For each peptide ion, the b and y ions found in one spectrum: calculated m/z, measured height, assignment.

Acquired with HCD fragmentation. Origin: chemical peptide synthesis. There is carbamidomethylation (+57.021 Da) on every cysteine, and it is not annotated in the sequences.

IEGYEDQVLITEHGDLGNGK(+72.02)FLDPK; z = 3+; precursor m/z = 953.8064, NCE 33
147.113  20% [y1]
243.134  33% [b2]
244.166  100% [y2]
300.155  17% [b3]
359.193  4% [y3]
472.277  4% [y4]
876.483  12% [y7]

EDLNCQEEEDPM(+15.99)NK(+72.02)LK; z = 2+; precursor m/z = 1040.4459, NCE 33
147.113  8% [y1]
245.077  25% [b2]
260.197  14% [y2]
358.161  11% [b3]
460.313  17% [y3]
574.356  16% [y4]
818.444  100% [y6]
933.471  25% [y7]
1062.514  22% [y8]
1191.556  19% [y9]
1320.599  20% [y10]

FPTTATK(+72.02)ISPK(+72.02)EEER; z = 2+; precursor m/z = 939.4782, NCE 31
175.119  70% [y1]
245.128  15% [b2]
304.162  5% [y2]
346.176  22% [b3]
433.204  6% [y3]
447.224  9% [b4]
518.261  13% [b5]
530.269  5% [y8(2+)]
680.851  2% [y10(2+)]
762.363  1% [y5]
819.425  5% [b7]
859.416  45% [y6]
865.944  11% [y14(2+)]
932.509  10% [b8]
946.448  100% [y7]
1059.532  66% [y8]
1259.648  15% [y9]
1316.710  1% [b11]
1360.695  32% [y10]
1431.733  24% [y11]
1532.780  25% [y12]
1633.828  6% [y13]

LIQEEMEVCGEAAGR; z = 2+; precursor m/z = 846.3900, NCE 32
175.119  100% [y1]
227.175  26% [b2]
232.140  25% [y2]
303.178  26% [y3]
355.234  38% [b3]
374.215  30% [y4]
410.193  3% [y8(2+)]
484.277  7% [b4]
503.257  25% [y5]
560.279  44% [y6]
613.319  7% [b5]
720.309  94% [y7]
819.378  53% [y8]
873.402  3% [b7]
948.420  43% [y9]
1079.461  52% [y10]
1189.523  1% [b10]
1208.503  30% [y11]
1337.546  55% [y12]
1465.605  15% [y13]

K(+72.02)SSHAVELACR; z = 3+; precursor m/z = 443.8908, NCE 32
175.119  55% [y1]
203.597  2% [y3(2+)]
256.627  63% [b4(2+)]
288.155  6% [b2]
292.145  100% [b5(2+)]
335.150  2% [y2]
341.680  24% [b6(2+)]
375.187  3% [b3]
462.743  1% [b8(2+)]
498.261  2% [b9(2+)]
512.246  75% [b4]
521.759  1% [y9(2+)]
565.275  2% [y10(2+)]
583.283  88% [b5]
682.352  44% [b6]
811.394  37% [b7]
924.479  3% [b8]
995.516  1% [b9]